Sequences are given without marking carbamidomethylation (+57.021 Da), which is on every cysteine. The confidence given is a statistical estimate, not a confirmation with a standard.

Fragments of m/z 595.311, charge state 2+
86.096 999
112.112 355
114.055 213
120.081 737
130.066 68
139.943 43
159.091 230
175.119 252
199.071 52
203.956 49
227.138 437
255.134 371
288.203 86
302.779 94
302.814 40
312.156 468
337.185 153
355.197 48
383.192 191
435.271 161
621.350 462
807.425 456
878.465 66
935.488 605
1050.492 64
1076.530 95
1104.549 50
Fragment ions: Imm-L/I = 86.096, a1 = 112.112, Imm-F = 120.081, Imm-W = 159.091, y1 = 175.119, a2 = 227.138, b2 = 255.134, y2 = 288.203, b3 = 312.156, a4 = 355.197, b4 = 383.192, y3 = 435.271, y4 = 621.350, y5 = 807.425, y6 = 878.465, y7 = 935.488
Likeliest peptide: (+26.02)-LDGAWWFLR
Reliability: fairly high, 85%
Modified residues: an acetaldehyde adduct on the N-terminus | From protein: Tubulointerstitial nephritis antigen-like (TINAGL1, Q9GZM7) | Precursor neutral mass: 1188.607 Da

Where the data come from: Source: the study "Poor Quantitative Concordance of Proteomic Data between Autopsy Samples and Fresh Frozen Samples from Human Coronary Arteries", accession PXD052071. The biological source of the sample is Homo sapiens. Guanidine extraction, ethanol precipitation, deglycosylation with PNGase F in 18O-water, reduction and alkylation, Trypsin/LysC digestion, C18 cleanup; nanoLC (EASY-Spray C18, 50 cm, 120 min) on Q Exactive HF, DDA top-15 HCD, label-free. Sample conditions: material: left anterior descending coronary artery, proximal segment. Proteins were proteolysed with trypsin. Note that the data were acquired on Q Exactive HF with HCD fragmentation.